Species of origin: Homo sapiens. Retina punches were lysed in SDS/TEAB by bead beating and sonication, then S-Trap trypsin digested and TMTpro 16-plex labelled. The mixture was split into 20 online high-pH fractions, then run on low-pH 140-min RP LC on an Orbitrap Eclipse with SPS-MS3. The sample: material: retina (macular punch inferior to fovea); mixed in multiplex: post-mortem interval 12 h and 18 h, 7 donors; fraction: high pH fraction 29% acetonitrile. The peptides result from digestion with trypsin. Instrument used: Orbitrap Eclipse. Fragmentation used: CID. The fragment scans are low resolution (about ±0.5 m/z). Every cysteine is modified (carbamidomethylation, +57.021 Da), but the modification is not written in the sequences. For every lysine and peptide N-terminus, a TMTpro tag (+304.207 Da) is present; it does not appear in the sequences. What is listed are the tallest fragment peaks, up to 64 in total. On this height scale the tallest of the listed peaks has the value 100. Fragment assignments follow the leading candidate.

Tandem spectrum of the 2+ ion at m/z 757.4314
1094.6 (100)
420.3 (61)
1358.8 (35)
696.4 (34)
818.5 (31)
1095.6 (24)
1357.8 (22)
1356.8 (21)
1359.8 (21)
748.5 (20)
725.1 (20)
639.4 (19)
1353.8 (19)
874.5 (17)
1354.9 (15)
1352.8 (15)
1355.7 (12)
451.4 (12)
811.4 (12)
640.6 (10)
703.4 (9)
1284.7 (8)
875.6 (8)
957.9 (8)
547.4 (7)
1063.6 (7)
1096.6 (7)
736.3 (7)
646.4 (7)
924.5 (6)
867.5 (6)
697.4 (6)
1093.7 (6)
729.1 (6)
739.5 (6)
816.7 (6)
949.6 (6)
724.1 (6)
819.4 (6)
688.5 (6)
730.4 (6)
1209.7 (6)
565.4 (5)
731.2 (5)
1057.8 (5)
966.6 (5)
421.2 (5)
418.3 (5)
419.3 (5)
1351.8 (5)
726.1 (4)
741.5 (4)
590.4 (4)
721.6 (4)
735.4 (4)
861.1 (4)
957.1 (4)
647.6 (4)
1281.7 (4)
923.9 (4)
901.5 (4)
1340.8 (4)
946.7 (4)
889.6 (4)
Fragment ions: 1094.6: y7; 420.3: b1; 696.4: y3; 818.5: b5; 1095.6: y7 isotope; 748.5: p-18(2+); 451.4: y1; 811.4: y4; 703.4: b4; 547.4: y2-18; 1063.6: b7; 924.5: y5; 697.4: y3 isotope; 949.6: b6; 819.4: b5 isotope; 565.4: y2; 421.2: b1 isotope; 590.4: b3
Rank 1: N[Deamidated]GLLDMNK (confidence 95%)
PTMs: deamidation on N1 | Calculated mass: 1512.8467 Da | Error: +1.0 ppm | From protein: ERI1 exoribonuclease 3 (ERI3, O43414) | Residues: 289-296 | Protein's organism: Homo sapiens | Neutral mass: 1512.848 Da | Residues whose order the peaks leave open: G2-L3